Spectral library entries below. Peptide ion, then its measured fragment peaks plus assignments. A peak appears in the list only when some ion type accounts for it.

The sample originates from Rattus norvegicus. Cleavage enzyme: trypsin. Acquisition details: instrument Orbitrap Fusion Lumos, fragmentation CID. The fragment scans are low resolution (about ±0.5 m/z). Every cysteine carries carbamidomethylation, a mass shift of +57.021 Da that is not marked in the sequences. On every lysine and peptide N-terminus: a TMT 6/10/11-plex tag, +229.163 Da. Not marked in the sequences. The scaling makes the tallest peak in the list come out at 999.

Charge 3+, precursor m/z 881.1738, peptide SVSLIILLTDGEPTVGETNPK
> (473.31 845) y2
> (478.40 255) b7++ or y7-H2O++
> (535.04 276) b8++
> (586.43 999) y9++
> (587.38 250) y3
> (688.43 236) y4
> (729.40 219) b5
> (735.83 309) b12++
> (784.36 239) b13++
> (817.50 275) y5
> (842.56 405) b6
> (874.50 506) y6
> (955.68 422) b7
> (1068.76 526) b8
> (1069.76 214) b8 13C
> (1074.48 306) y8
> (1085.32 256) b19++
> (1171.70 846) y9
> (1172.72 396) y9 13C
> (1470.91 781) b12
> (1471.91 449) b12 13C
Confidence: very strong

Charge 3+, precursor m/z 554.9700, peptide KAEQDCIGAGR
> (360.16 65) y4
> (394.19 217) b3++
> (458.27 99) b4++
> (473.24 63) y5
> (515.92 999) b5++
> (549.14 392) precursor-H2O+++
> (595.89 259) b6++
> (633.26 421) y6
> (634.24 111) y6 13C
> (652.42 146) b7++
> (680.95 265) b8++
> (716.43 178) b9++
> (744.99 259) b10++
> (748.29 67) y7
> (876.39 115) y8
> (1076.45 37) y10
Confidence: very strong

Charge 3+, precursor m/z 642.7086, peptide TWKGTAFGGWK
> (376.22 999) y1
> (489.40 392) a2 or y7-H2O++
> (516.87 394) b5++
> (552.45 827) b6++
> (602.25 229) y3-NH3
> (619.39 309) y3
> (625.96 736) b7++
> (636.69 857) precursor-H2O+++
> (654.44 294) b8++
> (676.40 721) y4
> (682.91 283) b9++
> (776.24 290) b10++
> (798.38 479) y10++
> (823.47 591) y5
Confidence: very strong

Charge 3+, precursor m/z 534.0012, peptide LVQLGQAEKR
> (266.76 705) y2++
> (343.22 211) b1
> (442.30 321) b2
> (459.12 227) y6++
> (470.42 161) b7++
> (515.42 187) y2-NH3
> (528.20 644) precursor-H2O+++
> (570.34 692) b3
> (571.38 284) b3 13C
> (629.54 999) y9++
> (644.32 228) y3-NH3
> (683.47 197) b4
> (713.66 843) b9++
> (715.39 166) y4-NH3
> (740.43 173) b5
> (1068.64 355) b8
Confidence: very strong

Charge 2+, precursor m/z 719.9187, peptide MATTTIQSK
> (361.17 659) b1
> (376.24 409) y1
> (432.25 563) b2
> (463.31 637) y2
> (533.29 416) b3
> (591.34 999) y3
> (592.31 359) y3 13C
> (634.31 381) b4
> (704.47 612) y4
> (805.42 397) y5
> (848.55 589) b6
> (906.56 487) y6
> (976.57 400) b7
> (1007.56 562) y7
> (1078.62 592) y8
Confidence: very strong